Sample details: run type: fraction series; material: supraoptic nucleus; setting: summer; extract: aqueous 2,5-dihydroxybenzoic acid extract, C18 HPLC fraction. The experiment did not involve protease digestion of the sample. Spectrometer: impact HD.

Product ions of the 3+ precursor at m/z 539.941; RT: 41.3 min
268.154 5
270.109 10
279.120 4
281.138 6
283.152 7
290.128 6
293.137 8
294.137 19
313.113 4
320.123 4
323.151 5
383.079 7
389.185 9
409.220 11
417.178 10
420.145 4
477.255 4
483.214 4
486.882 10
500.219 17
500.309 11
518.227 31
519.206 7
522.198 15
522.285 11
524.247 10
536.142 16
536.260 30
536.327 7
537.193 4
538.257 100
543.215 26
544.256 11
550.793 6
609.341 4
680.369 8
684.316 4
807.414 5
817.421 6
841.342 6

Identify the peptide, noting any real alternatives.
PGDFTPSVHASLDKF [high, 99%]

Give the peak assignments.
b5 = 518.227 | b5-H2O = 500.219 | y4 = 522.285 | y3 = 409.220 | b4 = 417.178 | b3 = 270.109 | a4 = 389.185 | y6 = 680.369 | y7 = 817.421 | y10++ = 550.793 | y5 = 609.341 | b7-H2O = 684.316 | internal GDF = 320.123

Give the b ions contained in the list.
b3, b4 and b5.

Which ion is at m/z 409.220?
Ion: y3. m/z: 409.220. Corresponds to the last 3 residues (DKF), charge 1+.

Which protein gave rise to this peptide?
Hemoglobin subunit alpha (HBA, P63106), residues 114 to 128 (shared; other genes: 3).

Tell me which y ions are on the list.
y3, y4, y5, y6, y7 and y10.